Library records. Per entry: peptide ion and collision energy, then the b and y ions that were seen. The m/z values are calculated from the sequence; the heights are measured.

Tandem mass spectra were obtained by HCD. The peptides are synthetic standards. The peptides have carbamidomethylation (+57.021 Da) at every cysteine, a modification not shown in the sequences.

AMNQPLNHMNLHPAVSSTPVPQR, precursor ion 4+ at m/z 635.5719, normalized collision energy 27
[175.119,32] = y1+
[200.619,97] = y3++
[203.085,139] = b2+
[298.679,310] = y5++
[317.128,29] = b3+
[400.230,999] = y3+
[445.186,72] = b4+
[499.299,77] = y4+
[569.814,42] = y11++
[596.352,927] = y5+
[699.034,283] = y19+++
[701.329,41] = b12++
[779.734,175] = y21+++
[785.374,44] = b14++
[834.909,98] = b15++
[871.463,96] = y8+
[878.424,87] = b16++
[921.941,42] = b17++
[972.464,200] = b18++
[1048.047,110] = y19++
[1070.525,31] = b20++
[1401.651,39] = b12+

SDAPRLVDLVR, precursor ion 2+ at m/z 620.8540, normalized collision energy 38
[175.119,512] = y1+
[203.066,214] = b2+
[264.132,1] = b5++
[274.103,40] = b3+
[274.187,34] = y2+
[371.156,3] = b4+
[387.271,521] = y3+
[435.780,15] = y7++
[484.306,95] = y8++
[502.298,66] = y4+
[519.825,999] = y9++
[527.257,32] = b5+
[577.338,7] = y10++
[601.367,77] = y5+
[640.341,11] = b6+
[714.451,105] = y6+
[739.410,12] = b7+
[854.437,281] = b8+
[967.521,77] = b9+
[1066.589,27] = b10+

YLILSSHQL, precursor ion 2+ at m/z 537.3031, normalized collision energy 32
[132.102,20] = y1+
[260.160,70] = y2+
[277.155,999] = b2+
[390.239,131] = b3+
[397.219,347] = y3+
[399.229,14] = y7++
[484.251,155] = y4+
[571.283,517] = y5+
[684.367,726] = y6+
[797.452,811] = y7+
[910.536,112] = y8+

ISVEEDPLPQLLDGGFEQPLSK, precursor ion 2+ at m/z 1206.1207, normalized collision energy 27
[147.113,30] = y1+
[201.123,53] = b2+
[234.145,143] = y2+
[300.192,34] = b3+
[347.229,30] = y3+
[429.234,143] = b4+
[444.282,826] = y4+
[558.277,103] = b5+
[572.340,123] = y5+
[673.304,460] = b6+
[701.383,91] = y6+
[764.904,306] = y14++
[770.357,192] = b7+
[821.446,18] = y15++
[848.451,59] = y7+
[869.972,196] = y16++
[883.441,598] = b8+
[905.473,59] = y8+
[927.486,55] = y17++
[962.494,295] = y9+
[980.494,18] = b9+
[992.007,15] = y18++
[1056.528,20] = y19++
[1077.521,271] = y10+
[1106.063,21] = y20++
[1108.552,63] = b10+
[1149.579,9] = y21++
[1190.605,222] = y11+
[1221.636,74] = b11+
[1303.689,132] = y12+
[1334.720,51] = b12+
[1431.748,28] = y13+
[1449.747,29] = b13+
[1506.769,12] = b14+
[1528.801,999] = y14+
[1641.885,37] = y15+
[1710.859,10] = b16+
[1738.937,282] = y16+
[1853.964,57] = y17+
[1967.960,17] = b18+
[1983.007,11] = y18+

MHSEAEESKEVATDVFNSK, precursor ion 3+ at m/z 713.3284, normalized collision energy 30
[147.113,128] = y1+
[234.145,131] = y2+
[269.107,999] = b2+
[348.188,156] = y3+
[356.139,103] = b3+
[485.181,37] = b4+
[495.256,153] = y4+
[515.219,24] = b9++
[556.218,85] = b5+
[579.740,239] = b10++
[594.325,206] = y5+
[619.325,36] = y11++
[629.274,137] = b11++
[662.841,105] = y12++
[664.793,67] = b12++
[685.261,27] = b6+
[709.352,112] = y6+
[727.362,31] = y13++
[772.830,98] = b14++
[791.883,23] = y14++
[810.399,353] = y7+
[814.304,161] = b7+
[822.365,35] = b15++
[827.402,113] = y15++
[881.436,519] = y8+
[891.923,74] = y16++
[901.336,166] = b8+
[935.439,945] = y17++
[980.505,277] = y9+
[1003.969,121] = y18++
[1029.431,68] = b9+
[1109.547,274] = y10+

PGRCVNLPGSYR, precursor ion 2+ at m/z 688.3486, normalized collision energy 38
[155.081,204] = b2+
[175.119,804] = y1+
[311.183,436] = b3+
[338.182,78] = y2+
[342.666,99] = b6++
[399.208,57] = b7++
[482.236,62] = y4+
[579.289,999] = y5+
[611.311,99] = y10++
[684.325,407] = b6+
[797.409,519] = b7+
[806.416,611] = y7+
[905.484,421] = y8+
[951.483,102] = b9+
[1038.515,101] = b10+
[1065.515,535] = y9+

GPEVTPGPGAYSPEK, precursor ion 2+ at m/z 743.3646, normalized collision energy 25
[147.113,6] = y1+
[155.081,44] = b2+
[284.124,184] = b3+
[373.208,29] = y3+
[383.193,103] = b4+
[460.240,33] = y4+
[484.240,300] = b5+
[501.748,34] = y10++
[552.272,51] = y11++
[581.293,6] = b6+
[623.304,8] = y5+
[638.314,8] = b7+
[694.341,4] = y6+
[714.854,6] = y14++
[848.415,37] = y8+
[863.426,6] = b10+
[905.436,58] = y9+
[1002.489,999] = y10+
[1026.489,16] = b11+
[1103.537,333] = y11+
[1113.521,25] = b12+
[1202.605,70] = y12+
[1331.648,29] = y13+
[1339.616,14] = b14+

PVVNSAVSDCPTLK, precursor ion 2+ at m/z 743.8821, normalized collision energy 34
[147.113,486] = y1+
[197.128,999] = b2+
[260.197,83] = y2+
[296.197,228] = b3+
[410.240,132] = b4+
[458.297,406] = y4+
[497.272,100] = b5+
[618.328,383] = y5+
[733.355,72] = y6+
[820.387,323] = y7+
[919.455,197] = y8+
[990.492,129] = y9+
[1077.525,215] = y10+
[1191.567,293] = y11+
[1290.636,283] = y12+

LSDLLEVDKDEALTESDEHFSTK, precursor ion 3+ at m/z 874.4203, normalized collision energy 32
[147.113,107] = y1+
[201.123,266] = b2+
[248.160,79] = y2+
[316.150,999] = b3+
[335.193,226] = y3+
[374.685,32] = y6++
[429.234,407] = b4+
[475.714,94] = y8++
[482.261,244] = y4+
[542.318,100] = b5+
[564.793,35] = b10++
[590.759,181] = y10++
[619.320,241] = y5+
[629.314,81] = b11++
[647.302,74] = y11++
[664.833,48] = b12++
[671.361,97] = b6+
[721.375,18] = b13++
[748.362,246] = y6+
[770.429,71] = b7+
[771.898,36] = b14++
[863.389,168] = y7+
[868.902,101] = y15++
[885.456,38] = b8+
[926.416,135] = y16++
[937.449,18] = b17++
[950.421,579] = y8+
[975.950,156] = y17++
[1040.471,308] = y18++
[1070.500,49] = b19++
[1079.464,424] = y9+
[1097.013,242] = y19++
[1128.578,106] = b10+
[1153.555,57] = y20++
[1180.512,693] = y10+
[1211.069,76] = y21++
[1254.585,86] = y22++
[1257.621,122] = b11+
[1293.596,183] = y11+
[1328.658,217] = b12+
[1364.633,91] = y12+
[1441.742,45] = b13+
[1493.675,60] = y13+
[1608.702,83] = y14+
[1851.824,28] = y16+

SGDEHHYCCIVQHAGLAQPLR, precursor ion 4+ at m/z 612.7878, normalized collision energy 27
[145.061,130] = b2+
[175.119,96] = y1+
[193.132,53] = y3++
[260.088,112] = b3+
[288.203,15] = y2+
[292.679,12] = y5++
[332.128,26] = b6++
[385.256,462] = y3+
[389.130,36] = b4+
[413.251,42] = y8++
[413.659,65] = b7++
[481.780,162] = y9++
[493.675,130] = b8++
[513.314,216] = y4+
[526.189,50] = b5+
[541.613,18] = y14+++
[541.886,587] = b13+++
[545.809,42] = y10++
[565.565,587] = b14+++
[573.690,179] = b9++
[584.352,469] = y5+
[584.572,424] = b15+++
[595.344,183] = y11++
[595.968,129] = y15+++
[622.267,207] = b16+++
[630.232,232] = b10++
[641.654,88] = y16+++
[645.946,146] = b17+++
[663.248,158] = b6+
[679.766,209] = b11++
[687.340,221] = y17+++
[688.632,93] = b18+++
[697.436,128] = y6+
[730.355,110] = y18+++
[731.901,191] = y13++
[743.796,412] = b12++
[754.457,999] = y7+
[768.697,320] = y19+++
[787.704,230] = y20+++
[811.916,165] = y14++
[825.494,414] = y8+
[826.311,36] = b7+
[847.844,19] = b14++
[876.354,89] = b15++
[893.448,57] = y15++
[932.896,85] = b16++
[961.977,17] = y16++
[962.553,71] = y9+
[968.415,124] = b17++
[1032.444,29] = b18++
[1090.612,21] = y10+
[1146.373,17] = b9+
[1259.457,17] = b10+
[1358.525,32] = b11+
[1486.584,15] = b12+

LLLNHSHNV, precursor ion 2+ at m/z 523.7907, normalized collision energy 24
[118.086,19] = y1+
[227.175,582] = b2+
[232.129,253] = y2+
[340.259,59] = b3+
[354.165,55] = y6++
[369.188,58] = y3+
[408.230,111] = b7++
[410.707,725] = y7++
[454.302,45] = b4+
[456.220,178] = y4+
[465.251,999] = b8++
[467.249,435] = y8++
[591.361,102] = b5+
[593.279,198] = y5+
[678.393,50] = b6+
[707.322,452] = y6+
[815.452,361] = b7+
[820.406,918] = y7+
[933.490,86] = y8+

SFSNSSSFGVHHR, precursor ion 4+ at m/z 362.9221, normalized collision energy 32
[175.119,814] = y1+
[225.122,547] = y3++
[235.108,584] = b2+
[274.656,203] = y4++
[303.167,599] = y5++
[312.178,719] = y2+
[376.701,406] = y6++
[420.217,242] = y7++
[449.237,652] = y3+
[548.305,200] = y4+
[605.327,999] = y5+
[752.395,149] = y6+

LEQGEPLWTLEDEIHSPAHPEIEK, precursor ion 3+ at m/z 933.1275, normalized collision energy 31
[147.113,108] = y1+
[243.134,460] = b2+
[276.155,61] = y2+
[371.193,142] = b3+
[389.239,159] = y3+
[428.214,128] = b4+
[518.282,32] = y4+
[557.257,157] = b5+
[572.791,75] = y10++
[615.335,999] = y5+
[751.368,33] = y13++
[752.394,135] = y6+
[767.393,27] = b7+
[815.889,77] = y14++
[823.431,32] = y7+
[872.431,107] = y15++
[920.484,481] = y8+
[922.955,215] = y16++
[1007.516,446] = y9+
[1015.995,317] = y17++
[1072.537,76] = y18++
[1121.063,643] = y19++
[1140.550,24] = b20++
[1144.575,355] = y10+
[1185.584,44] = y20++
[1205.072,36] = b21++
[1214.095,148] = y21++
[1257.659,82] = y11+
[1261.614,38] = b22++
[1386.701,93] = y12+
[1501.728,112] = y13+
[1630.771,96] = y14+
[1743.855,82] = y15+
[1844.902,68] = y16+